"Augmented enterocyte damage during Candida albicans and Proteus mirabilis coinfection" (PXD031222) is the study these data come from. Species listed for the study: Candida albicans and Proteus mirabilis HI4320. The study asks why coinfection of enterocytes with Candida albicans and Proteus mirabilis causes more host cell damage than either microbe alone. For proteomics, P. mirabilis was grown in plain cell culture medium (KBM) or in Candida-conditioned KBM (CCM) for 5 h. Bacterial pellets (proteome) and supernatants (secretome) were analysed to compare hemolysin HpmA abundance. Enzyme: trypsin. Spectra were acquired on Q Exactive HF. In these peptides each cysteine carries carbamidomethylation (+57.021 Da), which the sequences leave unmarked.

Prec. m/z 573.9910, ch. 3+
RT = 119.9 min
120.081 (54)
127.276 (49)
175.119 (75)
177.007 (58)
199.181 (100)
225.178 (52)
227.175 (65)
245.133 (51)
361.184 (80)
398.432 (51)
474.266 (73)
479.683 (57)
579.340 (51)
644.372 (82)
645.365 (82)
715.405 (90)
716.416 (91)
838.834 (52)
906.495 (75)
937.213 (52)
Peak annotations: 175.119 = y1 +R; 361.184 = y3 +GE; 474.266 = y4 +L; 644.372 = y6 +GL; 715.405 = y7 +A; 227.175 = b2 +IL; 906.495 = b8; 199.181 = a2
Peptide matches:
#1 ILNHTMPVVAGLLGER	0.90
Modifications: none
Chemical formula: C76H130N22O21S
Cleavages seen: 7 of 15
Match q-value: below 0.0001
Source protein: UDP-N-acetylglucosamine--N-acetylmuramyl-(pentapeptide) pyrophosphoryl-undecaprenol N-acetylglucosamine transferase (murG, B4F111)
Order not fixed by the main ion series: N3-V8, G11-L12, G14-E15